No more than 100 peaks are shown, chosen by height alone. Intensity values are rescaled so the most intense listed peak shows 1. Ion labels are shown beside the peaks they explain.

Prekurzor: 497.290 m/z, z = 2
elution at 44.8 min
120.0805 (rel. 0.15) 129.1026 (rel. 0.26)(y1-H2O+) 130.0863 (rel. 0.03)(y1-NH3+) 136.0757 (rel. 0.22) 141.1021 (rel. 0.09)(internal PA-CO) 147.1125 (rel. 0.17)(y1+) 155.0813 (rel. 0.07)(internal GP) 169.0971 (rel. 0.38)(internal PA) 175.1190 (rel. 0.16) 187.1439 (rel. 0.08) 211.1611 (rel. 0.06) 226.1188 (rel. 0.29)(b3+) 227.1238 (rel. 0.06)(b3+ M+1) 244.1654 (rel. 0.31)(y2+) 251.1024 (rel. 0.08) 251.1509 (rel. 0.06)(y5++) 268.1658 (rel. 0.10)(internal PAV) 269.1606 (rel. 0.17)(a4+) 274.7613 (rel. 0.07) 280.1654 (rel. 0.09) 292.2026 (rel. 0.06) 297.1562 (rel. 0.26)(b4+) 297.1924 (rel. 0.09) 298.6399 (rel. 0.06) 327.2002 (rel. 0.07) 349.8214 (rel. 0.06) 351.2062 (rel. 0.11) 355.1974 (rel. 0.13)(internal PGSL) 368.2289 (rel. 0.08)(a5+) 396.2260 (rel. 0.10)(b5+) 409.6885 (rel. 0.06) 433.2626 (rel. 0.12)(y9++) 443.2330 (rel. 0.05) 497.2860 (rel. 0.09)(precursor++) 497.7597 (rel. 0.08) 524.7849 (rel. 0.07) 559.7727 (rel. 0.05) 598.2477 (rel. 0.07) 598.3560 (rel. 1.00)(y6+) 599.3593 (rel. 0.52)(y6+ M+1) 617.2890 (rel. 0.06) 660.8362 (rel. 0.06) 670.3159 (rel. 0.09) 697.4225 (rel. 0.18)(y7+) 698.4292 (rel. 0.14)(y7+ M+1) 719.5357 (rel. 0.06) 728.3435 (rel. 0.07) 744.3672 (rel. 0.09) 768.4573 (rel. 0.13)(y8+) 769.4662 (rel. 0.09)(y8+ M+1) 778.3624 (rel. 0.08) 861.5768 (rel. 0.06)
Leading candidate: AGPAVPGSLPK, firm, 99%
Modifications: none | Formula: C45H76N12O13 | Monoisotopic mass: 992.5655 Da | Matched intensity: 68% | Bond coverage: 7 of 10 | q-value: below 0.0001 | From protein: Ankyrin repeat- and BTB/POZ domain-containing protein 3 (Abtb3, Q6GQW0) | Protein positions: 116-126 | Measured neutral mass: 992.565 Da

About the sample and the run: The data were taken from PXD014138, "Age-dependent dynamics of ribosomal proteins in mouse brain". The biological source of the sample is Mus musculus. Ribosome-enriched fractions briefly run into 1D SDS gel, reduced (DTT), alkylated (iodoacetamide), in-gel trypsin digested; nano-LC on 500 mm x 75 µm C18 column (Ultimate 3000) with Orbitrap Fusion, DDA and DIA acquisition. Sample conditions: strain: CD-1 IGS. Proteins were cut into peptides with trypsin. Instrument = Orbitrap Fusion.